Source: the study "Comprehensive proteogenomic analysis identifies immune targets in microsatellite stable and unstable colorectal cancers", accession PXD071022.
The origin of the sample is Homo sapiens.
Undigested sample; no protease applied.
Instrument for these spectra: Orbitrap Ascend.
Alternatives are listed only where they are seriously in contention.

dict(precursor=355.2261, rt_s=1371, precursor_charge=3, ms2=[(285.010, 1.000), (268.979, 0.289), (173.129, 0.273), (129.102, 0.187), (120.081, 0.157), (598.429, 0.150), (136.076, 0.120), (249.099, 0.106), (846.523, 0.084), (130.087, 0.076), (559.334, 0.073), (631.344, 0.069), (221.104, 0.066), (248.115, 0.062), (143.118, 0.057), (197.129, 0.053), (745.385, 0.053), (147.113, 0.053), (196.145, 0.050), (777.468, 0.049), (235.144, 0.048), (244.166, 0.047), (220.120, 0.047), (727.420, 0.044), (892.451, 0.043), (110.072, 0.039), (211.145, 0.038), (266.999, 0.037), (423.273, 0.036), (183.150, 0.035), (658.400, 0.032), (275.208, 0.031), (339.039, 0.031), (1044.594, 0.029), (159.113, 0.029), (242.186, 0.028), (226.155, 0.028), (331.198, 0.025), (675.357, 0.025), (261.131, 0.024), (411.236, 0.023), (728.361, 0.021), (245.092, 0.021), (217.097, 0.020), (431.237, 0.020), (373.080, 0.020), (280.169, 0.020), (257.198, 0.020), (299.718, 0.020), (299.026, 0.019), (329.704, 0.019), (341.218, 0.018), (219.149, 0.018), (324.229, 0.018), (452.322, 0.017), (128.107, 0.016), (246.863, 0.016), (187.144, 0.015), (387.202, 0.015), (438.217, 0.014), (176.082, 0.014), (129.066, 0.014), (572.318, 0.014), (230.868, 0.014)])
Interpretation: SIQHPLIKK
Confidence in the match: high, 90%
Formula: C49H86N14O12; Calculated mass: 1062.6550 Da; Mass error: +1.4 ppm; Cleavages seen: 3 of 8; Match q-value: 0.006; Source protein: Sacsin (SACS, Q9NZJ4); Organism: Homo sapiens; Stretches of unproven order: S1-H4, P5-I7
Peak assignments: 173.129 -> a2 | 129.102 -> y1-H2O | 598.429 -> y5 | 846.523 -> y7-NH3 | 130.087 -> y1-NH3 | 147.113 -> y1 | 110.072 -> imm. H | 275.208 -> y2 | 257.198 -> y2-H2O | 299.718 -> y5²⁺
Probable second peptide in the scan: AVFNGKDSPK [z=3] - 244.166 -> y2 | 331.198 -> y3 | 631.344 -> y6 | 745.385 -> y7 | 892.451 -> y8